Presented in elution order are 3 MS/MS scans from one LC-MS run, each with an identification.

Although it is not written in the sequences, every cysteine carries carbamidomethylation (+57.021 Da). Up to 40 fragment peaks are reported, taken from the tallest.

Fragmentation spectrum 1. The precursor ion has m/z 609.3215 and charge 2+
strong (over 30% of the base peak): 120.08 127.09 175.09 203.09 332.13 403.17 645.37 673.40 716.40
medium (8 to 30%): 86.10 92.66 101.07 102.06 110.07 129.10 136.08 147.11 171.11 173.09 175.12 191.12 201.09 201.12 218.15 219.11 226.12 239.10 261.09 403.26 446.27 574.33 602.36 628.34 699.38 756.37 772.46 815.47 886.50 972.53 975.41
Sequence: AMEAVAAQGK[Carbamyl]AK (confidence 85%)
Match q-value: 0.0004
Precursor neutral mass: 1216.628 Da
Peak labels: 101.07 imm Q; 102.06 imm E; 129.10 y1-H2O; 147.11 y1; 171.11 AV internal; 173.09 EA-CO internal; 175.09 a2; 201.09 EA internal; 201.12 y2-NH3; 203.09 b2; 218.15 y2; 261.09 ME internal; 332.13 b3; 403.17 b4; 446.27 y4; 574.33 y5; 628.34 y6-NH3; 645.37 y6; 699.38 y7-NH3; 716.40 y7; 815.47 y8; 886.50 y9

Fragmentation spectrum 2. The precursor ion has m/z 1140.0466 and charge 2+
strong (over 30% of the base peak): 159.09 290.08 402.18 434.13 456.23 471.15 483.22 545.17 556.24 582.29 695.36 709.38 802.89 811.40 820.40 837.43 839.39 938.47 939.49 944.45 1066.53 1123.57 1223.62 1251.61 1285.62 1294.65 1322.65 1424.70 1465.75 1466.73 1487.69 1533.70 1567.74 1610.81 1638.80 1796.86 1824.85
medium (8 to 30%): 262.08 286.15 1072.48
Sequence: GQNRPGVQTQGQATGSAWVSSY (confidence 99%)
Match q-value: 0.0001
Precursor neutral mass: 2278.079 Da
Peak labels: 159.09 imm W; 286.15 WV internal; 402.18 GSAW internal; 456.23 b4; 709.38 b7; 820.40 b8-NH3; 837.43 b8; 938.47 b9; 1066.53 b10; 1123.57 b11; 1223.62 a12; 1251.61 b12; 1322.65 b13; 1567.74 b16; 1638.80 b17; 1824.85 b18

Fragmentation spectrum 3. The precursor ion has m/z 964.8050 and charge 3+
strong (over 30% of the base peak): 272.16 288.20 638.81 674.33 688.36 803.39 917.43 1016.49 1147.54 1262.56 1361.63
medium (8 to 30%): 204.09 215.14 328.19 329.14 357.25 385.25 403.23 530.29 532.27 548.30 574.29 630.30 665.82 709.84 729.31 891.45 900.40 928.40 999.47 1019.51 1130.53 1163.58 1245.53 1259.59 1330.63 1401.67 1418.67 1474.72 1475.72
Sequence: TLGLYGK[Carbamyl]DQQEAALVDMVNDGVEDLR (confidence 85%)
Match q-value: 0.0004
Precursor neutral mass: 2891.393 Da
Peak labels: 215.14 b2; 272.16 b3; 288.20 y2; 328.19 LVD internal; 329.14 QEA internal; 357.25 a4; 385.25 b4; 403.23 y3; 530.29 b5-H2O; 532.27 y4; 548.30 b5; 574.29 b10++; 630.30 b11-NH3++; 638.81 b11++; 674.33 b12++; 688.36 y6; 709.84 b13++; 803.39 y7; 891.45 b8; 900.40 y8-NH3; 917.43 y8; 999.47 y9-NH3; 1016.49 y9; 1019.51 b9; 1130.53 b10-NH3; 1147.54 y10; 1245.53 y11-NH3; 1259.59 b11-NH3; 1262.56 y11; 1330.63 b12-NH3; 1361.63 y12; 1401.67 b13-NH3; 1418.67 b13; 1474.72 y13; 1475.72 y13 isotope

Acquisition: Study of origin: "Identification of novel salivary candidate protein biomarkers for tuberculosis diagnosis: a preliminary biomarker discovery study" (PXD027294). The material is from Homo sapiens. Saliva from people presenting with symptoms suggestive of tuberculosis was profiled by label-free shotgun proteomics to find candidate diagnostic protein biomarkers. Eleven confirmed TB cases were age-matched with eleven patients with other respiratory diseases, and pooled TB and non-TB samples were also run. Sample conditions: material: saliva. The proteins had been digested by trypsin. The instrument was Q Exactive, and the fragmentation method was HCD.